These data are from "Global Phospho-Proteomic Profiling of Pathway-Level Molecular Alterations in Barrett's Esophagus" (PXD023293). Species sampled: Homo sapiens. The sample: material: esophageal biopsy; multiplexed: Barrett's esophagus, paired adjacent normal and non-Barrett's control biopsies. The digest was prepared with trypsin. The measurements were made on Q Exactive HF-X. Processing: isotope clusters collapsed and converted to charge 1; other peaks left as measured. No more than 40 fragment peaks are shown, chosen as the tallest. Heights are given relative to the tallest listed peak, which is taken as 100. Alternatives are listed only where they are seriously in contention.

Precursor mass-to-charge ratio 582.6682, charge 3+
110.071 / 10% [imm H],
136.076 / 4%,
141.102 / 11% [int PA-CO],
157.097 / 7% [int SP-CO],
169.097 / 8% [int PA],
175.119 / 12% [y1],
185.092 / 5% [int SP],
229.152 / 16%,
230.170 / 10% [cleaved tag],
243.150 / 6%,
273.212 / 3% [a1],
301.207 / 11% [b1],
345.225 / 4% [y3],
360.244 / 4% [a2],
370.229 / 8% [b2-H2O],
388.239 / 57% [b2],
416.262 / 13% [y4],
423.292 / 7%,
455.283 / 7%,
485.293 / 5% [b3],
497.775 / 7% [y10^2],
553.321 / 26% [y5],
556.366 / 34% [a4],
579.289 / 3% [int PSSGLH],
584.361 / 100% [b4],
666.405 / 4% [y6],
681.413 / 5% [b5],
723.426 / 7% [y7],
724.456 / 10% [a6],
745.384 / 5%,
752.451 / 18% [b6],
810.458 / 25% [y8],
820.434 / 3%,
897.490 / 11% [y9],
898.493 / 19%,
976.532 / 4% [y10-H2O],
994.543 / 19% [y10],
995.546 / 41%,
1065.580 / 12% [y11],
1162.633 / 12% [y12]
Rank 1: [TMT6plex]-ASPVPAPSSGLHAAVR
Match confidence: 0.99
Elemental formula: C74[13C]4H129N22[15N]O22
Calculated monoisotopic mass: 1744.9787 Da
Intensity explained: 81%
Backbone bonds with an ion: 14 of 15
From protein: NHS-like protein 3 (NHSL3, Q9P206)
Protein's organism: Homo sapiens
Precursor neutral mass: 1744.983 Da
Stretches of unproven order: A14-V15